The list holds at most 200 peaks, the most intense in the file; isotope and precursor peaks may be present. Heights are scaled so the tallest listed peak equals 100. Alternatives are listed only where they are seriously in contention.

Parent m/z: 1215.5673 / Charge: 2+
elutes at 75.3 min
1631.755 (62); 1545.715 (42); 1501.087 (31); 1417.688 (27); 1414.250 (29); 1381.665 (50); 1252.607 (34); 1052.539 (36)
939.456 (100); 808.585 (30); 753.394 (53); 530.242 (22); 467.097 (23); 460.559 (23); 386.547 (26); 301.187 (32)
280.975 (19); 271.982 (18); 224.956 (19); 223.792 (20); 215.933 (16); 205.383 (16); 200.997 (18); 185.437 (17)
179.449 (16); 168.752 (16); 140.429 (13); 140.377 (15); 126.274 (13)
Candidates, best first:
#1 EAADELGLSYEEAIGEAAFYGPK (probable)
Monoisotopic mass: 2429.1275 Da
Precursor mass error: -3.0 ppm
Intensity explained: 40%
Bond coverage: 6 of 22
Source protein: Threonine--tRNA ligase (thrS, P67584)
Position in protein: 449-471
Taxon: Staphylococcus aureus
Order not fixed by the main ion series: E1-L8, S9-Y10, E11-A13, G15-E16, A17-Y20, G21-K23
Peak annotations:
  301.187 y3
  753.394 y7
  939.456 y9
  1052.539 y10
  1381.665 y13
  1631.755 y15

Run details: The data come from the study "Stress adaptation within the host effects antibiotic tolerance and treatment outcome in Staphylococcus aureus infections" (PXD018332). Organism(s): Staphylococcus aureus. Conditions of this sample: extract: insoluble protein fraction, trypsin digest. Proteolytic enzyme: trypsin. The instrument was Q Exactive.